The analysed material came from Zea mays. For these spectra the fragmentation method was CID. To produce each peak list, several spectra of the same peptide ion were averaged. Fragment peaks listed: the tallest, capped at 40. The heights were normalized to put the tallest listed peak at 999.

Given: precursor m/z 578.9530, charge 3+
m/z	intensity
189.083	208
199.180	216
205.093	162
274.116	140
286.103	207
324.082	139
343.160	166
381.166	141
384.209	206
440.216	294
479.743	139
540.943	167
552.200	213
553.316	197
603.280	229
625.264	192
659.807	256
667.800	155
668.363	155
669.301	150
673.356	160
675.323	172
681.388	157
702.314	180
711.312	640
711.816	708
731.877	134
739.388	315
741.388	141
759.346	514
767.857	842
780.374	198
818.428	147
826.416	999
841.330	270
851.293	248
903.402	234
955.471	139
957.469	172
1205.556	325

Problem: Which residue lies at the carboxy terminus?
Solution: Arginine, written R.

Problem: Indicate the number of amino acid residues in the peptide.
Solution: 14 residues in total.

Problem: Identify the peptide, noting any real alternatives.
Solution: SLLSESYESWLQHR 99%

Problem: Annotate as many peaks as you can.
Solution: 274.12 (internal-SW), 553.32 (y4+), 603.28 (y9++), 667.80 (y10++), 702.31 (y11-H2O++), 711.31 (y11++), 711.82 (y11++ M+1), 739.39 (y5+), 759.35 (y12-NH3++), 767.86 (y12++), 780.37 (b7+), 826.42 (y6+), 955.47 (y7+), 1205.56 (y9+)

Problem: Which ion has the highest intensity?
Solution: The peak at m/z 826.416 is assigned to y6+, which represents the last 6 residues (SWLQHR), charge 1+.

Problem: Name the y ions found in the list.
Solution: y4, y5, y6, y7, y9, y10, y11 and y12.